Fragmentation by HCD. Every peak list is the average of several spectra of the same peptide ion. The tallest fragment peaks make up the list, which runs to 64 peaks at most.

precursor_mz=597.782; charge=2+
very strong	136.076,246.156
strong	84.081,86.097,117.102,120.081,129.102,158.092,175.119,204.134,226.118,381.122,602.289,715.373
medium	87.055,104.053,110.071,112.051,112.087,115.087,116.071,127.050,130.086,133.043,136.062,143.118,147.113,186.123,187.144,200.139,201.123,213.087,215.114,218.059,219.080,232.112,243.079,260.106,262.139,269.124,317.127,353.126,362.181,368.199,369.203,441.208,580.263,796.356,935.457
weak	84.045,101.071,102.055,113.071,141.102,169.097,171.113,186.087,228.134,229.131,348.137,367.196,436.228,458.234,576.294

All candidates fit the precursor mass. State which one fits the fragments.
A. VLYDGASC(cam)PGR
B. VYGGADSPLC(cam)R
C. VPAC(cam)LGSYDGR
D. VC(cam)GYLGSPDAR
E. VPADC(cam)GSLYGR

D.

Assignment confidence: high, 99%
Annotation: immonium L/I = 86.097; immonium R-NH3 = 112.087; immonium C(cam) = 133.043; immonium Y = 136.076; y1-NH3 = 158.092; y1 = 175.119; y2-NH3 = 229.131; a2 = 232.112; y2 = 246.156; b2 = 260.106; b3 = 317.127; C(cam)GY internal = 381.122; y4-NH3 = 441.208; y4 = 458.234; y6 = 602.289; y7 = 715.373; y9 = 935.457